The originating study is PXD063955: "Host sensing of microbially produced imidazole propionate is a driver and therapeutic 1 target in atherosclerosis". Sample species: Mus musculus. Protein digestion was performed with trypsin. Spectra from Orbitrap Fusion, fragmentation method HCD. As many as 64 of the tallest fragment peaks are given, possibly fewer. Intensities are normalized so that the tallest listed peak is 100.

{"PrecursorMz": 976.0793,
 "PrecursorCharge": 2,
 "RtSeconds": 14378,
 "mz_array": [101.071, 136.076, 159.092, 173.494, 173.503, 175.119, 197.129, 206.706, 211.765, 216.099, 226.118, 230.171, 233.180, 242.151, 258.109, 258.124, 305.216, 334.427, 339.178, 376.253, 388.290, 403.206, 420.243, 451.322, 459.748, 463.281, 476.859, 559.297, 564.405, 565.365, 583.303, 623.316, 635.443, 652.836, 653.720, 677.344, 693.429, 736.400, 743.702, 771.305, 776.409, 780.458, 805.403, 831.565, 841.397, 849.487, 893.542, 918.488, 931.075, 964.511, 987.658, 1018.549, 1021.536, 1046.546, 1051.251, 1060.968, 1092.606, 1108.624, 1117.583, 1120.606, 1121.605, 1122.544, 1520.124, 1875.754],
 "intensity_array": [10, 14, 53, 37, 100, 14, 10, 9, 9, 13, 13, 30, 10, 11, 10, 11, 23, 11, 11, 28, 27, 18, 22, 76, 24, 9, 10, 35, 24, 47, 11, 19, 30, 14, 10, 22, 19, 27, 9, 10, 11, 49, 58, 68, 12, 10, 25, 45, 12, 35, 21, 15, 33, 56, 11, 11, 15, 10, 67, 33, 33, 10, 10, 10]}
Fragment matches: 451.322: y1, 564.405: y2, 635.443: y3, 831.565: y5, 987.658: y7, 376.253: b1, 463.281: b2, 623.316: b3, 736.400: b4, 849.487: b5, 964.511: b6, 1021.536: b7, 1120.606: b8, 1092.606: a8, 305.216: cleaved tag, 1121.605: b8 isotope
Peptide matches:
1. (+304.21)-ASC(+57.02)LLDGVPVALK(+304.21) (secure)
Modified residues: a TMTpro tag on the N-terminus, carbamidomethylation on C3 and a TMTpro tag on K13 | Molecular formula: C75[13C]14H153N17[15N]4O24S | Theoretical neutral mass: 1950.1469 Da | Intensity explained: 31% | Cleavages seen: 11 of 12 | Neutral mass: 1950.144 Da | Order not shown by the fragments: P9-V10
Likely also present: (+304.21)-DQEQLQAWESEGLSQISQNK(+304.21)/3 at m/z 976.17, with 565.365: y2, 677.344: b3, 780.458: y4, 805.403: b4, 893.542: y5, 918.488: b5, 1046.546: b6, 1108.624: y7, 1117.583: b7